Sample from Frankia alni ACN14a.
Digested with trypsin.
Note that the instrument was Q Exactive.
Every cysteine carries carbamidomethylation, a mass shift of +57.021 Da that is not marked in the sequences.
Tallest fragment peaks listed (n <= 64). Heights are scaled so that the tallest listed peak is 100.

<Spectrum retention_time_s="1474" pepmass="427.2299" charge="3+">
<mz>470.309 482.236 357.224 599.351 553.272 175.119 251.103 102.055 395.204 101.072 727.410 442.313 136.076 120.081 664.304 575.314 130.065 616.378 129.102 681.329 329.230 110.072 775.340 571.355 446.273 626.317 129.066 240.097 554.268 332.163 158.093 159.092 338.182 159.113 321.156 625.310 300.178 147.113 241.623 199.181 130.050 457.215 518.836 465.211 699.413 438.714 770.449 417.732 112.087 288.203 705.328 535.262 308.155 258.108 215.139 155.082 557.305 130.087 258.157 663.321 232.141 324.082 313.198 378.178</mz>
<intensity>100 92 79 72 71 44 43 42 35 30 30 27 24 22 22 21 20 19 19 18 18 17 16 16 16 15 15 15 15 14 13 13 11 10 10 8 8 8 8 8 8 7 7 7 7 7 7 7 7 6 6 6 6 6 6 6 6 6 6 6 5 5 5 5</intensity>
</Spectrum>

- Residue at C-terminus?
  It is arginine (R).

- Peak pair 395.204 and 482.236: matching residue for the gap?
  The gap equals 87.032 and corresponds to serine (S), which has a residue mass of 87.032.

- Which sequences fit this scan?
  RTVLEQASGYR
Conf.: 99%

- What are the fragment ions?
  101.07: Q immonium, 102.06: E immonium, 112.09: R-NH3 immonium, 136.08: Y immonium, 158.09: y1-NH3+, 175.12: y1+, 240.10: EQ-H2O internal, 241.62: y4++, 258.11: EQ internal, 258.16: b2+, 300.18: b5++, 321.16: y2-NH3+, 329.23: a3+, 332.16: y6-H2O++, 338.18: y2+, 357.22: b3+, 378.18: y3-NH3+, 395.20: y3+, 442.31: a4+, 465.21: y4-NH3+, 470.31: b4+, 482.24: y4+, 535.26: y5-H2O+, 553.27: y5+, 571.36: a5+, 599.35: b5+, 663.32: y6-H2O+, 664.30: y6-NH3+, 681.33: y6+, 699.41: a6+, 727.41: b6+

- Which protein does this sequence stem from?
  Large ribosomal subunit protein bL20 (rplT, Q0RFA0), residues 15 to 25.

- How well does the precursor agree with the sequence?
  Calculation gives m/z 427.2300, hence an error of -0.1 ppm.

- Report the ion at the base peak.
  It is b4+ at m/z 470.309: the first 4 residues (RTVL), charge 1+.